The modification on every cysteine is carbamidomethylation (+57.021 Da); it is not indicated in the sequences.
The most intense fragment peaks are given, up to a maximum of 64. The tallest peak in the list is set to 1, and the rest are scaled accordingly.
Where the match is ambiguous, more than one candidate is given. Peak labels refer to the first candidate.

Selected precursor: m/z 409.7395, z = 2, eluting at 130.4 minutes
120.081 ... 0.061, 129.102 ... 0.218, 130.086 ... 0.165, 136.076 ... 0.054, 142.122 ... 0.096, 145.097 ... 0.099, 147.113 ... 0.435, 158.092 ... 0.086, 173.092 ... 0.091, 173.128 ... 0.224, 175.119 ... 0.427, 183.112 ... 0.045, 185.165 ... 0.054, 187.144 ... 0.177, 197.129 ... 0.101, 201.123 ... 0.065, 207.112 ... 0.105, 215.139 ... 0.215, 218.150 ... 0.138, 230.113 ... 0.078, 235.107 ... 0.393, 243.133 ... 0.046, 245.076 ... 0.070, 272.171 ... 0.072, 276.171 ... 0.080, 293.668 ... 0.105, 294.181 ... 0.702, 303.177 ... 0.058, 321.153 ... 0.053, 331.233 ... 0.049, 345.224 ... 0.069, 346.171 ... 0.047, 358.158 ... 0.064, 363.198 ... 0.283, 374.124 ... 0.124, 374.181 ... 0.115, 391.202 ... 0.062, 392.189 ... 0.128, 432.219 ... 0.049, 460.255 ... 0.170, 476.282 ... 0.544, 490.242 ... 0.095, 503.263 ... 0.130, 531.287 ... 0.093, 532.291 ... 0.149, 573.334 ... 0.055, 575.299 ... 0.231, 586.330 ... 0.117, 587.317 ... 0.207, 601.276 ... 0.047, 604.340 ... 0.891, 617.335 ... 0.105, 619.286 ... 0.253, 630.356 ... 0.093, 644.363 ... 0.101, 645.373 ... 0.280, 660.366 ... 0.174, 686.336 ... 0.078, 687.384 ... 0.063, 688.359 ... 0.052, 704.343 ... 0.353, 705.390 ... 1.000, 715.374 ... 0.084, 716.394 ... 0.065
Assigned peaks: {"158.092": "y1-NH3", "173.128": "int LS-CO", "175.119": "y1", "183.112": "int LS-H2O", "187.144": "a2", "197.129": "b2-H2O", "201.123": "int LS", "215.139": "b2", "230.113": "int TQ", "293.668": "y5-H2O++", "346.171": "y3-NH3", "363.198": "y3", "476.282": "y4", "586.330": "y5-H2O", "587.317": "y5-NH3", "604.340": "y5", "644.363": "b6", "687.384": "y6-H2O", "688.359": "y6-NH3", "705.390": "y6"}
Possible sequences:
1. ITQLSTR	99%
Chemical formula: C34H63N11O12
Calculated mass: 817.4658 Da
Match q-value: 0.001
Organism: Schaalia odontolytica
Precursor neutral mass: 817.464 Da
Residues the ladder does not order: S5-T6

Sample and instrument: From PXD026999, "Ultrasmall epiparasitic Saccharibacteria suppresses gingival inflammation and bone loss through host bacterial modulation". Sample organism: Schaalia odontolytica. The study asks how association with the ultrasmall epibiont Saccharibacteria (TM7) changes its host bacterium Schaalia odontolytica XH001 and its ability to induce periodontal inflammation. Cell wall proteomes of XH001 cultures with and without the TM7 epibiont (5 biological replicates each) were compared by nanoLC-MS/MS. Conditions of this sample: material: cell wall; medium: brain heart infusion (BHI) broth; time: 24 h growth; extract: mutanolysin-released cell wall proteins. Proteins were cut into peptides with trypsin. The experiment used Orbitrap Fusion as its mass spectrometer.